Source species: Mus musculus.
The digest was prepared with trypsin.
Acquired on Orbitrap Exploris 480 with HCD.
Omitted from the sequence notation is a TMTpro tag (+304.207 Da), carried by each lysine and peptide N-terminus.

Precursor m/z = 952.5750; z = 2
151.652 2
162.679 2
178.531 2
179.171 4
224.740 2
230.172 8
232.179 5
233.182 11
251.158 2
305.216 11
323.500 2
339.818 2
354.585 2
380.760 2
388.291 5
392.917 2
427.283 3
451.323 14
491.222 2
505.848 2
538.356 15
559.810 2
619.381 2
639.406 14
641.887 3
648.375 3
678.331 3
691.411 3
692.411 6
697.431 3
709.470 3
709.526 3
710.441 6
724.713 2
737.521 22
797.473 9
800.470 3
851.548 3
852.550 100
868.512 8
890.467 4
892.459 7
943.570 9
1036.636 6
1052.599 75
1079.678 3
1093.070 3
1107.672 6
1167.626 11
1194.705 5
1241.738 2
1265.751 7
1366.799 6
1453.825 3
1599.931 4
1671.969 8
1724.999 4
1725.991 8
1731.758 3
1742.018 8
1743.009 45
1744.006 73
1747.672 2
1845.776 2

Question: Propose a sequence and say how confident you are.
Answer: KDPSASATSK
Match confidence: confident, 99%
Other contenders: n/a

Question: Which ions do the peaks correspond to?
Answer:
intact tag: 305.216
y1+: 451.323
y2+: 538.356
y3+: 639.406
a1+: 709.526
y4+: 710.441
b1+: 737.521
y5+: 797.473
b2+: 852.550
y6+: 868.512
precursor-H2O++: 943.570
b4+: 1036.636
y8+: 1052.599
a5+: 1079.678
b5+: 1107.672
y9+: 1167.626
b6+: 1194.705
b7+: 1265.751
b8+: 1366.799
b9+: 1453.825

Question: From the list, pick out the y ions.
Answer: y1, y2, y3, y4, y5, y6, y8 and y9.

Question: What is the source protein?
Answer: Matrin-3 (Matr3, Q8K310), residues 701 to 710 (not unique: other genes encoding it, 1).